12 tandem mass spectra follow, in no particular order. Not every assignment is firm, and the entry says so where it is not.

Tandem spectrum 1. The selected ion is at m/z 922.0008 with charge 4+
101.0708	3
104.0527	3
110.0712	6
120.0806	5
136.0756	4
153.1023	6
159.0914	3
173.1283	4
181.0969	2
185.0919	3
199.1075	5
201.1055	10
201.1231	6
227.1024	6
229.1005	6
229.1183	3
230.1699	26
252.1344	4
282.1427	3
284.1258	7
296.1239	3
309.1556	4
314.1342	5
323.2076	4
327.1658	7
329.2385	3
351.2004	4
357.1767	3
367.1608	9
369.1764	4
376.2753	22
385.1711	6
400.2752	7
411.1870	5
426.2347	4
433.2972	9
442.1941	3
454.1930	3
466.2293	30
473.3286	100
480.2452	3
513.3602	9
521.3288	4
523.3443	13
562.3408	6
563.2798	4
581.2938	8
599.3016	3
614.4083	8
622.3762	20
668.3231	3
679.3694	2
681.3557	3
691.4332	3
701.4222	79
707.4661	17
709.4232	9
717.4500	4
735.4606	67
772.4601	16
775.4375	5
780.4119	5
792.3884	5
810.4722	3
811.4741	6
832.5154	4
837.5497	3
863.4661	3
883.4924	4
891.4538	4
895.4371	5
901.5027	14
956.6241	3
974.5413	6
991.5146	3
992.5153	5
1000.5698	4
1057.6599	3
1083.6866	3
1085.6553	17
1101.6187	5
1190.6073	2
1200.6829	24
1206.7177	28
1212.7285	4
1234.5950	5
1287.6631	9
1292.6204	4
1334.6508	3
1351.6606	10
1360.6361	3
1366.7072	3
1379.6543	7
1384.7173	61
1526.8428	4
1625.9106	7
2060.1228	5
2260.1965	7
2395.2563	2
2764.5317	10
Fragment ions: 101.07 (Imm-Q), 104.05 (Imm-M), 136.08 (Imm-Y), 173.13 (int SL-CO), 181.10 (int PT-H2O), 185.09 (int SP), 199.11 (int PT), 201.11 (int PM-CO), 201.12 (int SL), 227.10 (int PE), 229.10 (int PM), 229.12 (int VE), 230.17 (cleaved tag), 252.13 (int PPG), 284.13 (int PEG), 296.12 (int DPT-H2O), 309.16 (int PTQ-H2O), 314.13 (int DPT), 327.17 (int PTQ), 351.20 (int PPGV), 369.18 (int PGVD), 376.28 (y1), 385.17 (int PEGT), 426.23 (int PTQV), 442.19 (int DPTQ), 466.23 (int PPGVD), 473.33 (y2), 521.33 (b2), 563.28 (int PPGVDP), 599.30 (int PEGTLT), 622.38 (b3), 701.42 (y4), 707.47 (a4), 717.45 (b4-H2O), 735.46 (b4), 772.46 (y5), 832.52 (b5), 883.49 (y6-H2O), 901.50 (y6), 1000.57 (y7), 1057.66 (a8), 1085.66 (b8), 1101.62 (y8), 1200.68 (b9), 1526.84 (b12), 1625.91 (b13)
Best match: K[TMT6plex]YTLPPGVDPTQVSSSLSPEGTLTVEAPMPK[TMT6plex] 95%
Molecular formula: C159[13C]8H272N36[15N]2O52S
Monoisotopic mass: 3683.9738 Da

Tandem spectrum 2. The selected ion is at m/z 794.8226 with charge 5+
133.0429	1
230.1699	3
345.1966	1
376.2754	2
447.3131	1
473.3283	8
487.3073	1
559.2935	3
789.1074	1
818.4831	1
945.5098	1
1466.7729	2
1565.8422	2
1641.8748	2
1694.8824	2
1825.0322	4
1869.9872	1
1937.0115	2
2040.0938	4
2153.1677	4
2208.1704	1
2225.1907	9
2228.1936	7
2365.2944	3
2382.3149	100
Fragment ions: 133.04 (Imm-C(cam)), 230.17 (cleaved tag), 487.31 (b2), 945.51 (b6), 1641.87 (y13), 1869.99 (y15), 2040.09 (y17), 2153.17 (y18)
Best match: EK[TMT6plex]VETELQGVC[Carbamidomethyl]DTVLGLLDSHLIK[TMT6plex]EAGDAESR 60% or none of these 40%

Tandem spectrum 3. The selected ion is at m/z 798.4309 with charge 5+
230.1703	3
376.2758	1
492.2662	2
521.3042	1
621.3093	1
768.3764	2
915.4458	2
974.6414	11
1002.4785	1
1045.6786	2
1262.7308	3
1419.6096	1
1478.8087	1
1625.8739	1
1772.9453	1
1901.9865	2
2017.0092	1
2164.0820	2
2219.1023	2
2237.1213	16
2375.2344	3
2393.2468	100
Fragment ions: 230.17 (cleaved tag), 376.28 (y1)
Best match: [TMT6plex]-VFN[Deamidated]GLSNMGSHTGK[TMT6plex]ELDK[TMT6plex]GVQGLNHGMDK[TMT6plex] 30% or [TMT6plex]-VFNGLSN[Deamidated]MGSHTGK[TMT6plex]ELDK[TMT6plex]GVQGLNHGMDK[TMT6plex] 5% or none of these 65%

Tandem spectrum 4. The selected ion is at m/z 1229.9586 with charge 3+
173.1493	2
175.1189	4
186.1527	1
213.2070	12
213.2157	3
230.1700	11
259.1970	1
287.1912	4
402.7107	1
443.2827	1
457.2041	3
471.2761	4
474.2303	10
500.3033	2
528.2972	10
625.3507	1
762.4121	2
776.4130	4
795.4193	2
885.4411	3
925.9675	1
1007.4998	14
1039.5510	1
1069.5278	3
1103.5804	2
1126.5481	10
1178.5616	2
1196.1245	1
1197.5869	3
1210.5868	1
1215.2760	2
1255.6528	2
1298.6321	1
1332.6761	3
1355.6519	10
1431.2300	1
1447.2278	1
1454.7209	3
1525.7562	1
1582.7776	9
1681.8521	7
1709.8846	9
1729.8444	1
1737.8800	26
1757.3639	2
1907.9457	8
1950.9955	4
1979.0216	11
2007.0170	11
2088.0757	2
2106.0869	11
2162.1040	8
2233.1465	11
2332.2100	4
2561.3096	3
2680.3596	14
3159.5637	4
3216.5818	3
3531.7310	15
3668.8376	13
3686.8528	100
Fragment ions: 175.12 (y1), 230.17 (cleaved tag), 259.20 (a1), 287.19 (b1), 443.28 (a3), 457.20 (y4-NH3), 471.28 (b3), 474.23 (y4), 500.30 (a4), 528.30 (b4), 625.35 (b5), 776.41 (b12^2), 795.42 (b7), 885.44 (y9), 925.97 (b15^2), 1069.53 (y11), 1126.55 (y12), 1197.59 (y13), 1298.63 (y14), 1355.65 (y15), 1447.23 (y29^2), 1454.72 (y16), 1525.76 (y17), 1582.78 (y18), 1681.85 (y19), 1709.88 (a14), 1737.88 (b14), 1757.36 (b35^2), 1907.95 (b16), 1951.00 (y22), 1979.02 (a17), 2007.02 (b17), 2088.08 (b18-H2O), 2106.09 (b18)
Best match: [TMT6plex]-GPSGPP[Oxidation]GP[Oxidation]DGNK[TMT6plex]GEP[Oxidation]GVVGAVGTAGPSGPSGLP[Oxidation]GER 70% or none of these 30%

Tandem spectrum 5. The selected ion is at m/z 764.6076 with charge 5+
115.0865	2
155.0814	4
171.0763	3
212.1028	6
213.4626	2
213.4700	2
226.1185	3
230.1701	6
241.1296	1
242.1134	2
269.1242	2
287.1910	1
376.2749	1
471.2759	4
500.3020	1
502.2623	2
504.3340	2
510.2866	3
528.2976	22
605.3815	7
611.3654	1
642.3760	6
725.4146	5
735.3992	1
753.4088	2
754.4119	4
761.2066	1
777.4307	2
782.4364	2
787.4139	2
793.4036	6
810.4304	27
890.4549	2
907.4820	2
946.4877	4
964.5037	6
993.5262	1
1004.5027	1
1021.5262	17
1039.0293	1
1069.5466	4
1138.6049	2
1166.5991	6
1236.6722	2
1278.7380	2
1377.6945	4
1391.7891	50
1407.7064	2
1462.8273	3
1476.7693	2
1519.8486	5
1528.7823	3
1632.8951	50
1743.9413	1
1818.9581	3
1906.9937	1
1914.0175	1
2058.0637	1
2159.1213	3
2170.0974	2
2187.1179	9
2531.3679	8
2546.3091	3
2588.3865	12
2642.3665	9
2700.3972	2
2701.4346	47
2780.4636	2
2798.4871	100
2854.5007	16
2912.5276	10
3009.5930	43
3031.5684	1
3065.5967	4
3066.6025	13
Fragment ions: 155.08 (int GP), 171.08 (int P[Oxidation]G), 212.10 (int GPG), 226.12 (int PQ), 230.17 (cleaved tag), 242.11 (int PSG), 269.12 (int GPGG), 287.19 (b1), 376.27 (y1), 471.28 (b3), 500.30 (a4), 504.33 (y3), 510.29 (b4-H2O), 528.30 (b4), 605.38 (y4), 611.37 (y8^2), 725.41 (a6), 735.40 (b6-H2O), 753.41 (b6), 761.21 (precursor-NH3^5), 777.43 (y6), 782.44 (a7), 787.41 (int P[Oxidation]GSK[TMT6plex]GD), 793.40 (b7-NH3), 810.43 (b7), 890.45 (b8-NH3), 907.48 (b8), 946.49 (b9-H2O), 964.50 (b9), 993.53 (a10), 1004.50 (b10-NH3), 1021.53 (b10), 1039.03 (y18^2), 1278.74 (y9), 1391.79 (y10), 1462.83 (y11), 1519.85 (y12), 1632.90 (y13), 1743.94 (y14-H2O), 1818.96 (y15), 1914.02 (b17), 2058.06 (b19), 2159.12 (a20), 2170.10 (b20-NH3), 2187.12 (b20), 2531.37 (y20), 2588.39 (y21), 2701.43 (y22), 2780.46 (y23-H2O), 2798.49 (y23), 2912.53 (y25), 3009.59 (y26), 3066.60 (y27)
Best match: [TMT6plex]-GPSGPQGPGGPP[Oxidation]GPK[TMT6plex]GNSGEP[Oxidation]GAP[Oxidation]GSK[TMT6plex]GDTGAK[TMT6plex] 80% or [TMT6plex]-GPSGPQGPGGP[Oxidation]PGPK[TMT6plex]GNSGEP[Oxidation]GAP[Oxidation]GSK[TMT6plex]GDTGAK[TMT6plex] 5% or none of these 15%

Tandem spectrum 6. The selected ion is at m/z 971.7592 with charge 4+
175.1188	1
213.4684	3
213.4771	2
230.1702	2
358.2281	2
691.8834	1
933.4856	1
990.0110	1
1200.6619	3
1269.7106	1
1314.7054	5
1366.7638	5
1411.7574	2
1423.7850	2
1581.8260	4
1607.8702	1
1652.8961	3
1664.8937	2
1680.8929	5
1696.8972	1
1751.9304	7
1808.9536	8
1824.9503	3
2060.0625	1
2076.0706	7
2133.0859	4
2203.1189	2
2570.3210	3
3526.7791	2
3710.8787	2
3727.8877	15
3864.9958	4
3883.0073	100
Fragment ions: 175.12 (y1), 230.17 (cleaved tag), 358.23 (b2), 933.49 (y18^2), 990.01 (y19^2), 1200.66 (b8), 1269.71 (y10), 1314.71 (b10), 1366.76 (y11), 1411.76 (b11), 1423.79 (y12), 1581.83 (b13), 1607.87 (y14), 1652.90 (a14), 1664.89 (y15), 1680.89 (b14), 1751.93 (b15), 1808.95 (b16), 2076.07 (b19), 2133.09 (b20), 2203.12 (b21-NH3), 2570.32 (y26), 3526.78 (y34)
Best match: [TMT6plex]-GAP[Oxidation]GEK[TMT6plex]GEGGPP[Oxidation]GVAGPP[Oxidation]GGSGP[Oxidation]AGPP[Oxidation]GPQGVK[TMT6plex]GER 60% or none of these 40%

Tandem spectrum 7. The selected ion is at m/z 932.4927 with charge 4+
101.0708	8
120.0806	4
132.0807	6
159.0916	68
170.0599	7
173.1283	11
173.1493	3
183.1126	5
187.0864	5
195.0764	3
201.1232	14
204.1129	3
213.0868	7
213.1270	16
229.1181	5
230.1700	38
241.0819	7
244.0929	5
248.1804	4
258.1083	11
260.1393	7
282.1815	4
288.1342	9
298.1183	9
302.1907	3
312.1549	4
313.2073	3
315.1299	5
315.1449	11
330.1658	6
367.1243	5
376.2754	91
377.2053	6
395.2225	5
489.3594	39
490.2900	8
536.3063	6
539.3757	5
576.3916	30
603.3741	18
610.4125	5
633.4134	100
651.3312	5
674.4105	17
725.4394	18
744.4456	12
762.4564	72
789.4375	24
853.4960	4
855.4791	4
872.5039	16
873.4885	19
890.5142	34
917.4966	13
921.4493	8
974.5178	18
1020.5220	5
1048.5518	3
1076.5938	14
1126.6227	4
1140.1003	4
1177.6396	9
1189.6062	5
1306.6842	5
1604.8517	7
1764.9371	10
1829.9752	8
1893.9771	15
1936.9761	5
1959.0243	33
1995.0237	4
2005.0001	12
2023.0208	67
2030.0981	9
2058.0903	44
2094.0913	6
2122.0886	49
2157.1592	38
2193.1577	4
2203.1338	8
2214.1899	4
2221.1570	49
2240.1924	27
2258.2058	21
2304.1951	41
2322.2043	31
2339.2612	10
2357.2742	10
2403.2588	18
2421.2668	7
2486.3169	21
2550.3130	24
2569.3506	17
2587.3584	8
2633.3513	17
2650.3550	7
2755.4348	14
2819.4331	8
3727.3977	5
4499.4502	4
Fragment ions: 101.07 (Imm-Q), 159.09 (Imm-W), 173.13 (int VT-CO), 183.11 (int VT-H2O), 201.12 (int VT), 229.12 (int EV), 230.17 (cleaved tag), 244.09 (int DQ), 258.11 (int QE), 260.14 (int TW-CO), 288.13 (int TW), 312.15 (int TVE-H2O), 315.13 (int ADQ), 315.14 (int WQ), 330.17 (int TVE), 376.28 (y1), 377.21 (b1), 489.36 (y2), 490.29 (b2), 539.38 (b3-CH4SO), 576.39 (y3), 603.37 (b3), 610.41 (b4-CH4SO), 633.41 (y4), 674.41 (b4), 725.44 (b5-CH4SO), 744.45 (y5-H2O), 762.46 (y5), 789.44 (b5), 853.50 (b6-CH4SO), 872.50 (y6-H2O), 873.49 (y6-NH3), 890.51 (y6), 917.50 (b6), 974.52 (b7), 1076.59 (y7), 1177.64 (y8), 1189.61 (b9), 1306.68 (y9), 1764.94 (b11), 1829.98 (b12-CH4SO), 1893.98 (b12), 1959.02 (b13-CH4SO), 1995.02 (a13), 2005.00 (b13-H2O), 2023.02 (b13), 2058.09 (b14-CH4SO), 2094.09 (a14), 2122.09 (b14), 2157.16 (b15-CH4SO), 2193.16 (a15), 2203.13 (b15-H2O), 2221.16 (b15), 2258.21 (b16-CH4SO), 2304.20 (b16-H2O), 2322.20 (b16), 2357.27 (b17-CH4SO), 2403.26 (b17-H2O), 2421.27 (b17), 2486.32 (b18-CH4SO), 2550.31 (b18), 2587.36 (b19-CH4SO), 2633.35 (b19-H2O), 2819.43 (b20-H2O)
Best match: [TMT6plex]-M[Oxidation]LLADQGQSW[Dioxidation]K[TMT6plex]EEVVTVETWQEGSLK[TMT6plex] 90%
Molecular formula: C156[13C]12H267N36[15N]3O53S
Monoisotopic mass: 3725.9431 Da

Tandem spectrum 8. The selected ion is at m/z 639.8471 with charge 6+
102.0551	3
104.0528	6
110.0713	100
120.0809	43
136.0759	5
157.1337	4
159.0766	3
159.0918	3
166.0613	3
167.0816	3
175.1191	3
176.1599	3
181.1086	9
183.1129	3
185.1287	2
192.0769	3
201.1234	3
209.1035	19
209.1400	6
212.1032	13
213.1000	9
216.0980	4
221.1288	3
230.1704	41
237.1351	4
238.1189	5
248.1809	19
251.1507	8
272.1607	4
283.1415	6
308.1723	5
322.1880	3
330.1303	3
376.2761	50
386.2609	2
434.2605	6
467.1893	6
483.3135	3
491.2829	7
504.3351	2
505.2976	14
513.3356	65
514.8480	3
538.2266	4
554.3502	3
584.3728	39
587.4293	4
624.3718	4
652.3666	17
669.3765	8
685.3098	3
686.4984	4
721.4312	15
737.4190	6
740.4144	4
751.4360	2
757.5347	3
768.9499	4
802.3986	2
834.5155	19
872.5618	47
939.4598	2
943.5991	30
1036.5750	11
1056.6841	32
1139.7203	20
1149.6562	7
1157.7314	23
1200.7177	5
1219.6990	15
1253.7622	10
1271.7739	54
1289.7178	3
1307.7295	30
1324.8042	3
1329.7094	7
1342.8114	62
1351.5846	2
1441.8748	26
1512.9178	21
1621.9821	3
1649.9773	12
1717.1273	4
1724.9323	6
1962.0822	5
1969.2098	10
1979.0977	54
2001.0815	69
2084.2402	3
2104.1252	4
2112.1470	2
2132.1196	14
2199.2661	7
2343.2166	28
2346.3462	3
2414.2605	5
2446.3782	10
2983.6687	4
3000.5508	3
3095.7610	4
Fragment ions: 104.05 (Imm-M), 110.07 (Imm-H), 157.13 (int AL-CO), 159.08 (int SA), 181.11 (int AH-CO), 183.11 (int LS-H2O), 185.13 (int AL), 201.12 (int LS), 209.10 (int AH), 209.14 (int HV-CO), 212.10 (int PN), 216.10 (int TN), 230.17 (cleaved tag), 237.14 (int HV), 251.15 (int LH), 272.16 (int ALS), 283.14 (int PNA), 308.17 (int VAH), 322.19 (int LHA), 376.28 (y1), 513.34 (y2), 584.37 (y3), 587.43 (b1), 686.50 (b2), 721.43 (y4), 737.42 (y12-H2O^2), 757.53 (b3), 834.52 (y5), 872.56 (b4), 943.60 (b5), 1036.58 (y7), 1056.68 (b6), 1139.72 (b7-H2O), 1149.66 (y8), 1157.73 (b7), 1253.76 (b8-H2O), 1271.77 (b8), 1289.72 (y10-H2O), 1307.73 (y10), 1324.80 (b9-H2O), 1342.81 (b9), 1441.87 (b10), 1512.92 (b11), 1621.98 (a12), 1649.98 (b12), 2001.08 (b15), 2104.13 (a16), 2132.12 (b16), 2343.22 (b18), 2414.26 (b19), 3000.55 (b25)
Best match: [TMT6plex]-K[TMT6plex]VADALTNAVAHVDDMPNALSALSDLHAHK[TMT6plex], carrying a sodium ion in place of a proton (+21.982 Da) at an undetermined site 90%

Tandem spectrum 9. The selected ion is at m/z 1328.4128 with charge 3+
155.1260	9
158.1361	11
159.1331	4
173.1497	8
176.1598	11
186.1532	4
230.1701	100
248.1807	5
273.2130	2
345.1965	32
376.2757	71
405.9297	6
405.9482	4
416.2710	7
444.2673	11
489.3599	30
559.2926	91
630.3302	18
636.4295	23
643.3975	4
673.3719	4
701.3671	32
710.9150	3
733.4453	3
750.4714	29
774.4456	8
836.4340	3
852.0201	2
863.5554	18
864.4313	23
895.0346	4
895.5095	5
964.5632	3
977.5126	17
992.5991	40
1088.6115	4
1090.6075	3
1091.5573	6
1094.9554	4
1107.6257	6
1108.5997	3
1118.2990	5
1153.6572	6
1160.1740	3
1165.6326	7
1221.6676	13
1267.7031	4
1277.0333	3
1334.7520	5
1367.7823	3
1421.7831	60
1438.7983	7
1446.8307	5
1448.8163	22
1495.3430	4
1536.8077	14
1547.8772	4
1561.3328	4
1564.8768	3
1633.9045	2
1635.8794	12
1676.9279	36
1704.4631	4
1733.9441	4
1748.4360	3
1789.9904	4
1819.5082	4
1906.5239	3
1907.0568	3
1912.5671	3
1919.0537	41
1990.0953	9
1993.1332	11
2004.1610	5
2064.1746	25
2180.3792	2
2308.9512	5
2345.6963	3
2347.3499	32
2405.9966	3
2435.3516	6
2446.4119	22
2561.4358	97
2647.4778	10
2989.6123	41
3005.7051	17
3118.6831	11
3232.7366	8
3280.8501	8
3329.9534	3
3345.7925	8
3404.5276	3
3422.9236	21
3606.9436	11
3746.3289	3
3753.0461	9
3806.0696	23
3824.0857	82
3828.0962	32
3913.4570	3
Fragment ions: 230.17 (cleaved tag), 345.20 (b1), 376.28 (y1), 416.27 (a2), 444.27 (b2), 489.36 (y2), 559.29 (b3), 630.33 (b4), 636.43 (y3), 643.40 (int AK[TMT6plex]VD), 673.37 (a5), 701.37 (b5), 733.45 (y4-NH3), 750.47 (y4), 774.45 (b10^2), 836.43 (a6), 863.56 (y5), 864.43 (b6), 895.51 (b12^2), 977.51 (b7), 992.60 (y6), 1090.61 (y7-NH3), 1091.56 (b8), 1107.63 (y7), 1153.66 (y16^2), 1221.67 (y8), 1267.70 (y18^2), 1334.75 (y9), 1421.78 (y10), 1448.82 (b9), 1536.81 (y11), 1547.88 (b10), 1635.88 (y12), 1676.93 (b11), 1819.51 (y26^2), 1919.05 (b13), 1990.10 (b14), 1993.13 (y13), 2064.17 (y14), 2347.35 (b15), 2435.35 (y17), 2446.41 (b16), 2561.44 (b17), 3005.71 (y20), 3232.74 (b23), 3606.94 (b26)
Best match: [TMT6plex]-DVDAAYLNK[TMT6plex]VELEAK[TMT6plex]VDSLNDEINFLK[TMT6plex] via the M+1 peak 99%
Molecular formula: C168[13C]16H297N37[15N]4O55
Monoisotopic mass: 3981.2122 Da

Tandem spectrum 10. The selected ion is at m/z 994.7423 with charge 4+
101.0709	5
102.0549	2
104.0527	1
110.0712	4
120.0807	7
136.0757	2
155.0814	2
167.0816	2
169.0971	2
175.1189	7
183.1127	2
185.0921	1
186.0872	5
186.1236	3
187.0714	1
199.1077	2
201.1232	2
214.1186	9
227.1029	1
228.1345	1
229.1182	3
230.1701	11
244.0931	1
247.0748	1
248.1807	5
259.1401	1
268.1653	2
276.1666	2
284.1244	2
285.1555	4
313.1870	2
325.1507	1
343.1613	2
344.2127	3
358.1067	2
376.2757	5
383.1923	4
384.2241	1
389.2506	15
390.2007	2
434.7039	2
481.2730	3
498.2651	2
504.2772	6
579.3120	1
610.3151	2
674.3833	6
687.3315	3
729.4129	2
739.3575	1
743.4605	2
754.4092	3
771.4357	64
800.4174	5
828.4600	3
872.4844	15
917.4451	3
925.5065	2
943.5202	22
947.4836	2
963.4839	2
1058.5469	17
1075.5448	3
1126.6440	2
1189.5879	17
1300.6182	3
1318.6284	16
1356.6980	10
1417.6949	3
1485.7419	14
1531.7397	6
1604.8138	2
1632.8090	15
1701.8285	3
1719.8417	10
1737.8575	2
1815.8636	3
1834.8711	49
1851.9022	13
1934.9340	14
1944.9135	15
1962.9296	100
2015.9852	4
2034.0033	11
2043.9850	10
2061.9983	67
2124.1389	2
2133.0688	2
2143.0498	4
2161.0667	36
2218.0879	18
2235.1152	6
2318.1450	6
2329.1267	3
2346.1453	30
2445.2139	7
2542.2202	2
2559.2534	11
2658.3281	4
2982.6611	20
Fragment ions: 101.07 (Imm-Q), 102.05 (Imm-E), 104.05 (Imm-M), 110.07 (Imm-H), 120.08 (Imm-F), 155.08 (int PG), 175.12 (y1), 186.09 (int GQ), 186.12 (y3-H2O^2), 187.07 (int DA), 199.11 (int TP), 201.12 (int Q[Deamidated]V-CO), 214.12 (int VN), 228.13 (int QV), 229.12 (int Q[Deamidated]V), 230.17 (cleaved tag), 244.09 (int NQ[Deamidated]), 247.07 (int MD), 259.14 (y2-NH3), 268.17 (int PGI), 276.17 (y2), 285.16 (int VGQ), 313.19 (int VNV), 343.16 (int NQ[Deamidated]V), 344.21 (b1), 383.19 (int PGID), 384.22 (int VVGQ), 389.25 (y3), 434.70 (b5^2), 481.27 (b2), 504.28 (y4), 610.32 (b3), 674.38 (y6), 739.36 (b4), 754.41 (y7-NH3), 771.44 (y7), 872.48 (y8), 917.45 (b11^2), 925.51 (y9-H2O), 943.52 (y9), 1058.55 (y10), 1189.59 (y11), 1300.62 (y12-H2O), 1318.63 (y12), 1356.70 (b7), 1417.69 (y13), 1485.74 (b8), 1531.74 (y14), 1604.81 (a9), 1632.81 (b9), 1701.83 (b10-H2O), 1719.84 (b10), 1934.93 (a12), 1944.91 (b12-H2O), 1962.93 (b12), 2034.00 (a13), 2043.99 (b13-H2O), 2062.00 (b13), 2133.07 (a14), 2161.07 (b14), 2218.09 (b15), 2318.15 (a16), 2329.13 (b16-NH3), 2346.15 (b16), 2445.21 (b17), 2542.22 (b18-NH3), 2559.25 (b18), 2658.33 (b19)
Best match: [TMT6plex]-NHEEEMK[TMT6plex]EFSNQ[Deamidated]VVGQVNVEMDATPGIDLTR 50% or [TMT6plex]-NHEEEMK[TMT6plex]EFSN[Deamidated]QVVGQVNVEMDATPGIDLTR 35% or [TMT6plex]-NHEEEMK[TMT6plex]EFSNQVVGQ[Deamidated]VNVEMDATPGIDLTR 10%

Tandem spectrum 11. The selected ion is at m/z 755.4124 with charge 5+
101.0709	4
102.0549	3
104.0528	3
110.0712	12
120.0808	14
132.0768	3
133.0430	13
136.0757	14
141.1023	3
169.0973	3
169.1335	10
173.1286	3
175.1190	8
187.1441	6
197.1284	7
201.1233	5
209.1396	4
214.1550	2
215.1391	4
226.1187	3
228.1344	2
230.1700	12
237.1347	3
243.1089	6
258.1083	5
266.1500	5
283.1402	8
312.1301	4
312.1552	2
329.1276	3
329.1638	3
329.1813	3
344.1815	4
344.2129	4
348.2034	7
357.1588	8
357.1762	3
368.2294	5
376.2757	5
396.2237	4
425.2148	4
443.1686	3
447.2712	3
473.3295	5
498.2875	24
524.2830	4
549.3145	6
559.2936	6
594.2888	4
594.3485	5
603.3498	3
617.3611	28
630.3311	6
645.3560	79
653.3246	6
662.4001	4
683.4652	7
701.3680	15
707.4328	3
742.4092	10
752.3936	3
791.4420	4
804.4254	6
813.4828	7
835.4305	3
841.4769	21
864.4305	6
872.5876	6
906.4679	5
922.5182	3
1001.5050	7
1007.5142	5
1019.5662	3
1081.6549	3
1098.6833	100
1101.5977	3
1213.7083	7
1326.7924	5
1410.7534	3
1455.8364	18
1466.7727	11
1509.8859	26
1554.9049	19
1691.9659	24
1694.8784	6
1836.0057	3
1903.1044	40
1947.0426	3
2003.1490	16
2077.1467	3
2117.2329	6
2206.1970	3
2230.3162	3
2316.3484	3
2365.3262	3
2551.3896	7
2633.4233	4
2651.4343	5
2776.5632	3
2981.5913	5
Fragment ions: 101.07 (Imm-Q), 102.05 (Imm-E), 104.05 (Imm-M), 120.08 (Imm-F), 136.08 (Imm-Y), 175.12 (y1), 230.17 (cleaved tag), 396.22 (y6^2), 549.31 (y4), 559.29 (b3), 630.33 (b4), 662.40 (y5), 701.37 (b5), 791.44 (y6), 864.43 (b6), 906.47 (y7), 1007.51 (y8), 1466.77 (b9), 1694.88 (b11), 1836.01 (y14), 1947.04 (y15-NH3), 2077.15 (y16), 2206.20 (y17), 2633.42 (b18-H2O), 2651.43 (b18), 2776.56 (y20)
Best match: [TMT6plex]-DVDAAYMNK[TMT6plex]VELQAK[TMT6plex]ADTLTDEINFLR via the M+2 peak 99%
Molecular formula: C158[13C]12H275N38[15N]3O52S
Monoisotopic mass: 3770.0169 Da

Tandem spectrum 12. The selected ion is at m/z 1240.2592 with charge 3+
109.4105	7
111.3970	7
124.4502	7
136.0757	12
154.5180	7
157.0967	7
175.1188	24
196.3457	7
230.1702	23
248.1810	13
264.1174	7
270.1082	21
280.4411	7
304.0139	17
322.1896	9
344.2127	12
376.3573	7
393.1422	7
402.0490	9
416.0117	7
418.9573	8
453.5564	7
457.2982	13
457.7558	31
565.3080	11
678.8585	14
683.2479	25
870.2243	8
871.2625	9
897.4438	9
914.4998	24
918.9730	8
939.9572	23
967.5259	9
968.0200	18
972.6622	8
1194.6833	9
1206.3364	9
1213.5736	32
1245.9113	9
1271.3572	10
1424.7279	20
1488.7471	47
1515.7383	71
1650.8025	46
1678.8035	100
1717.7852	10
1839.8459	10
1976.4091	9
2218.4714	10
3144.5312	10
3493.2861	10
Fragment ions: 136.08 (Imm-Y), 175.12 (y1), 230.17 (cleaved tag), 270.11 (int PGD), 344.21 (b1), 457.30 (b2), 457.76 (b5^2), 565.31 (y4), 914.50 (b5), 939.96 (b13^2), 1213.57 (y9), 1515.74 (b10), 1650.80 (a11), 1678.80 (b11)
Best match: [TMT6plex]-NIWRDPALC[Carbamidomethyl]C[Carbamidomethyl]YLSPGDEQVNC[Carbamidomethyl]FNINYLR via the M+2 peak 85% or none of these 15%
Molecular formula: C160[13C]4H247N44[15N]O48S3
Monoisotopic mass: 3715.7537 Da

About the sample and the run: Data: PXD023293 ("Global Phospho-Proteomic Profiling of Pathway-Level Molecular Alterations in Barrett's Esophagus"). The sample analysed here came from Homo sapiens. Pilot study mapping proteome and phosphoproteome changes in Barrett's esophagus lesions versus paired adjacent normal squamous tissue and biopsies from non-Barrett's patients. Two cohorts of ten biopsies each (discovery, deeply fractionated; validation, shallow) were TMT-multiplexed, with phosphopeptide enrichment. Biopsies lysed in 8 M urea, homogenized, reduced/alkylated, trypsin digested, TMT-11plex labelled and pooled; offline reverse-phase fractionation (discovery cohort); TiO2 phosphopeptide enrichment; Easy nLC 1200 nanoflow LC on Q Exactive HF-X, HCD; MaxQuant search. Proteolytic enzyme: trypsin. The measurements were made on Q Exactive HF-X. Fragment peaks have been charge-reduced to 1+ wherever their charge could be determined.